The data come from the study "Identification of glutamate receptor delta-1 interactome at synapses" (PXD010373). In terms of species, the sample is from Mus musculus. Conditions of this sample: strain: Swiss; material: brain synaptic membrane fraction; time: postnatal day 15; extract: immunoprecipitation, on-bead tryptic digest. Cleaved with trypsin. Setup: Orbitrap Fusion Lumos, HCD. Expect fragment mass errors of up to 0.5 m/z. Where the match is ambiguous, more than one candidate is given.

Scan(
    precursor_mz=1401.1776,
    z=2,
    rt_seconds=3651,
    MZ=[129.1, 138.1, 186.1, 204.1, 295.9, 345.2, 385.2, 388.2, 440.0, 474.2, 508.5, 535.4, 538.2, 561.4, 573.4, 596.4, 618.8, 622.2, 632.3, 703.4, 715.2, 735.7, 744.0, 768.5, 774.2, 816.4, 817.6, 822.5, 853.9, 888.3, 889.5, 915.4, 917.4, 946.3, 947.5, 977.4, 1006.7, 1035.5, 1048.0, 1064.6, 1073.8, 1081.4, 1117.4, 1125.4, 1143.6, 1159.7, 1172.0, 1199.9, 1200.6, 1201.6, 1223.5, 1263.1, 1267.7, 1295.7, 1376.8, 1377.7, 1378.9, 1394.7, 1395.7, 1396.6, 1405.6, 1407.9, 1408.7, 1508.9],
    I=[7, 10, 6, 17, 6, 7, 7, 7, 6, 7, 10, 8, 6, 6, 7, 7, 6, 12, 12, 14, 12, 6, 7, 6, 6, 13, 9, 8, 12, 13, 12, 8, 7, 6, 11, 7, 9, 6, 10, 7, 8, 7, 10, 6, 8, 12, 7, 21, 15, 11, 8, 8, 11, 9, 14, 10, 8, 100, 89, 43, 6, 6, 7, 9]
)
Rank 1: VSSSSGSPAFSSAAALPPGSYASLDGTTTK
Est. probability: 0.90
Matched intensity: 39%
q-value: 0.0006
Protein's organism: Mus musculus
Stretches of unproven order: V1-S12, A15-L16, S20-A22, S23-L24, D25-K30
Matched peaks: 622.2 -> y6, 822.5 -> y8 +SL, 1143.6 -> y11 +SYA, 1200.6 -> y12 +G, 1394.7 -> y14 +PP, 1081.4 -> b12, 1223.5 -> b14 +AA, 1407.9 -> b16 +AL, 129.1 -> y1-18, 1376.8 -> y14-18, 816.4 -> y17-18(2+), 977.4 -> b11-17, 1201.6 -> y12+i, 1395.7 -> y14+i